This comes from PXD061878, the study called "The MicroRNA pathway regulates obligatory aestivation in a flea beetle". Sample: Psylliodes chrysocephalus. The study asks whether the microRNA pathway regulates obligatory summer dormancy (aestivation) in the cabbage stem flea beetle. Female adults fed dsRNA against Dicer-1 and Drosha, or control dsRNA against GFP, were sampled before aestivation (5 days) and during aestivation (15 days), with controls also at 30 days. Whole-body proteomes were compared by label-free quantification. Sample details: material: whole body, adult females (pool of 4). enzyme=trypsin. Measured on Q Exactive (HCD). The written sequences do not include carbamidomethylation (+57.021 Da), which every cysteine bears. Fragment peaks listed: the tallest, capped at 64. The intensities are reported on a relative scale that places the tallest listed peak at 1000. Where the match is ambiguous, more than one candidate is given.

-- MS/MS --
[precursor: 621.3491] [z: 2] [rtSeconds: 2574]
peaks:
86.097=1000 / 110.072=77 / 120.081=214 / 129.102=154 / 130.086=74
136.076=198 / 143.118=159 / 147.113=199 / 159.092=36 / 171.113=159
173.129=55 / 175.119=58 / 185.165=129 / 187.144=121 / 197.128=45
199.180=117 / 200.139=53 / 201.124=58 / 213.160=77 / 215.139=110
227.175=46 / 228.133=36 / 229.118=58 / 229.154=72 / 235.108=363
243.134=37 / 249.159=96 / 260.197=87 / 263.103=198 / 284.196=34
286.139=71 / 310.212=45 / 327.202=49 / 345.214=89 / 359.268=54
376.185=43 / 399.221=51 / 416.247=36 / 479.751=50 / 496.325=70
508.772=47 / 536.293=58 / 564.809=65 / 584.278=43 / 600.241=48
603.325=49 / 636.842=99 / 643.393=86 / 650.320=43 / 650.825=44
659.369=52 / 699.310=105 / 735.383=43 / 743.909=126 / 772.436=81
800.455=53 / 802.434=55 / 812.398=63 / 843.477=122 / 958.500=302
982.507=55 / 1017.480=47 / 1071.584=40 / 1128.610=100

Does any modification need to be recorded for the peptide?
No, there is none to report.

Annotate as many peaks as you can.
86.097 is immonium L/I, 110.072 is immonium H, 120.081 is immonium F, 129.102 is y1-H2O, 130.086 is y1-NH3, 143.118 is a2, 147.113 is y1, 171.113 is b2, 185.165 is internal VI-CO, 201.124 is internal ID-CO, 213.160 is internal VI, 229.118 is internal ID, 260.197 is y2, 284.196 is b3, 286.139 is internal GID, 359.268 is y3, 399.221 is b4, 479.751 is y8 2+, 496.325 is y4, 536.293 is y9 2+, 564.809 is y10 2+, 643.393 is y5, 772.436 is y6, 843.477 is y7, 958.500 is y8, 982.507 is b9, 1071.584 is y9, 1128.610 is y10

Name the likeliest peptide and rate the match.
LGIDAEFHVIK (very high, 99%)

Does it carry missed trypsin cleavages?
Missed cleavages: none.

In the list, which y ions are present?
y1, y2, y3, y4, y5, y6, y7, y8, y9 and y10.

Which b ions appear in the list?
b2, b3, b4 and b9.